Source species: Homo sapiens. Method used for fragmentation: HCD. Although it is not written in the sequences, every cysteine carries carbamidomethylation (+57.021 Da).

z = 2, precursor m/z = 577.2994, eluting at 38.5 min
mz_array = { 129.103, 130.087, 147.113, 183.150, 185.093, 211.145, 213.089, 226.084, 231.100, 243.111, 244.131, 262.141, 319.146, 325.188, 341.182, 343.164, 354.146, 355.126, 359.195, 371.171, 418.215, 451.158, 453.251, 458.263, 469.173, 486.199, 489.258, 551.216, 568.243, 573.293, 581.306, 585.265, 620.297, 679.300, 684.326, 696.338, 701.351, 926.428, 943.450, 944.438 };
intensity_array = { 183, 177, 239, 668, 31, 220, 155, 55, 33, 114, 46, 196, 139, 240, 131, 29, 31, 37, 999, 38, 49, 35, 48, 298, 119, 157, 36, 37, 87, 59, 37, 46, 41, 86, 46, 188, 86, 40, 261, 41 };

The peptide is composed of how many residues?
It has 10 residues.

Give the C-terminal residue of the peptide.
Residue: lysine (K).

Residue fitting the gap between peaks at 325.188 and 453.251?
Subtraction gives 128.063, which matches the residue mass of glutamine (Q) (128.059).

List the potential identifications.
PLNQQDVPDK
Confidence: 99%

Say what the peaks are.
129.10 y1-H2O
130.09 y1-NH3
147.11 y1
183.15 a2
185.09 PD-CO internal
211.15 b2
213.09 PD internal
243.11 NQ internal
244.13 y2-H2O
262.14 y2
325.19 b3
341.18 y3-H2O
343.16 QDV internal
359.20 y3
371.17 NQQ internal
453.25 b4
458.26 y4
486.20 NQQD internal
573.29 y5
581.31 b5
679.30 b6-NH3
684.33 y6-NH3
696.34 b6
701.35 y6
926.43 y8-NH3
943.45 y8

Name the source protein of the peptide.
Translation initiation factor eIF2B subunit alpha (EIF2B1, Q14232), residues 240 to 249.

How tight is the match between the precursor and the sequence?
Theory gives m/z 577.2960; the error is then +5.8 ppm.